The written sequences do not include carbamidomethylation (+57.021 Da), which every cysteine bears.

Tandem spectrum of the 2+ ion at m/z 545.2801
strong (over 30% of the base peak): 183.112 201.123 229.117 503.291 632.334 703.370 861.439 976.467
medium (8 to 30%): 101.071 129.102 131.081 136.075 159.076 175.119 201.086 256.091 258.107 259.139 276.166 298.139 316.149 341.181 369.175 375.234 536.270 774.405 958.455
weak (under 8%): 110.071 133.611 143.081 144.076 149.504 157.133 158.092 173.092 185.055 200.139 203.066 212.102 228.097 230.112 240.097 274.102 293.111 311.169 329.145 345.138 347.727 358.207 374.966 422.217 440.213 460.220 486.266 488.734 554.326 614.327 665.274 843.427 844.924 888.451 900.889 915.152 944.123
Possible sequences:
1. LDSAAEQVTR [almost certain]
PTMs: none
Chemical formula: C44H76N14O18
Intensity explained: 82%
Bonds covered: 9 of 9
Fragment matches:
101.071: imm Q
131.081: int. SA-CO
143.081: int. AA
158.092: y_1-NH3
159.076: int. SA
173.092: int. AE-CO
175.119: y_1
185.055: int. DS-H2O
201.086: int. AE
201.123: a_2
203.066: int. DS
212.102: int. SAA-H2O
229.117: b_2
230.112: int. SAA
240.097: int. EQ-H2O
256.091: int. DSA-H2O
258.107: int. EQ
259.139: y_2-NH3
274.102: int. DSA
276.166: y_2
298.139: b_3-H2O
316.149: b_3
329.145: int. AEQ
345.138: int. DSAA
358.207: y_3-NH3
369.175: b_4-H2O
375.234: y_3
422.217: y_8-H2O++
440.213: b_5-H2O
486.266: y_4-NH3
488.734: y_9++
503.291: y_4
536.270: p-H2O++
614.327: y_5-H2O
632.334: y_5
703.370: y_6
774.405: y_7
843.427: y_8-H2O
861.439: y_8
958.455: y_9-H2O
976.467: y_9

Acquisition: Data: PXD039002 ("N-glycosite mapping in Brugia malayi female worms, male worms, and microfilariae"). This sample is of Brugia malayi origin. Experimental condition: material: whole worms; time: adult female; treatment: PNGase F deglycosylation in 18O water; extract: total tryptic peptides (no enrichment). Digestion enzyme: trypsin. The peptide ions were fragmented by HCD; the mass spectrometer was Q Exactive.